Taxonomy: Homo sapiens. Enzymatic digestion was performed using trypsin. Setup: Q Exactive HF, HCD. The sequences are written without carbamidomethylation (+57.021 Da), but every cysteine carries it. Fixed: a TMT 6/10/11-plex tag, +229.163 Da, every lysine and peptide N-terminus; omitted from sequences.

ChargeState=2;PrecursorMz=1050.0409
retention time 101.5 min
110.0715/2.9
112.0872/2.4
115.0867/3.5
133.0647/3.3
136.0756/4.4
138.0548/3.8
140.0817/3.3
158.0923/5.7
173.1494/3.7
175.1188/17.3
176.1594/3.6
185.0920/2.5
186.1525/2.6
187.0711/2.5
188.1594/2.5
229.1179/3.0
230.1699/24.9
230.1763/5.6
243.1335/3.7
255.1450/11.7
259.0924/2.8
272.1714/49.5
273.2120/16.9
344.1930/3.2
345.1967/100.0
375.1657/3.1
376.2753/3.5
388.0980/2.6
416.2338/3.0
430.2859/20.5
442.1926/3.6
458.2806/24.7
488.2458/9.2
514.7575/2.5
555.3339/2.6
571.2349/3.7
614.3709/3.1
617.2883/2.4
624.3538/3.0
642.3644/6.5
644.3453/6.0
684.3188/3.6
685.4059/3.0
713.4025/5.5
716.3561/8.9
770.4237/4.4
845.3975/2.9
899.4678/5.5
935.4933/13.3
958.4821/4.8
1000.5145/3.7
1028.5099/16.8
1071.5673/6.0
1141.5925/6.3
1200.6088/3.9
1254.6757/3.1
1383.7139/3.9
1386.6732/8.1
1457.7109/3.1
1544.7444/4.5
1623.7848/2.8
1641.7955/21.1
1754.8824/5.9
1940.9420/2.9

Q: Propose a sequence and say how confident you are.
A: {"DLPSAGEEILEVESEPR": "99%"}

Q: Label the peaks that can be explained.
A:
175.1188 → y_1 +R
272.1714 → y_2 +P
488.2458 → y_4 +SE
617.2883 → y_5 +E
716.3561 → y_6 +V
845.3975 → y_7 +E
958.4821 → y_8 +L
1071.5673 → y_9 +I
1200.6088 → y_10 +E
1386.6732 → y_12 +GE
1457.7109 → y_13 +A
1544.7444 → y_14 +S
1641.7955 → y_15 +P
1754.8824 → y_16 +L
345.1967 → b_1 +D
458.2806 → b_2 +L
555.3339 → b_3 +P
642.3644 → b_4 +S
713.4025 → b_5 +A
770.4237 → b_6 +G
899.4678 → b_7 +E
1028.5099 → b_8 +E
1141.5925 → b_9 +I
1254.6757 → b_10 +L
1383.7139 → b_11 +E
158.0923 → y_1-NH3
255.1450 → y_2-NH3
1623.7848 → y_15-H2O
624.3538 → b_4-H2O
430.2859 → a_2
614.3709 → a_4
685.4059 → a_5
1000.5145 → a_8
185.0920 → PS internal
187.0711 → GE internal
229.1179 → EV internal
243.1335 → EI internal
259.0924 → EE internal
442.1926 → PSAGE internal
571.2349 → PSAGEE internal
112.0872 → Imm-R-NH3
230.1699 → tag ion

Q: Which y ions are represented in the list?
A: y1, y2, y4, y5, y6, y7, y8, y9, y10, y12, y13, y14, y15 and y16.

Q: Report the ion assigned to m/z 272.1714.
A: What appears at m/z 272.1714 is y_2, namely the last 2 residues (PR), charge 1+.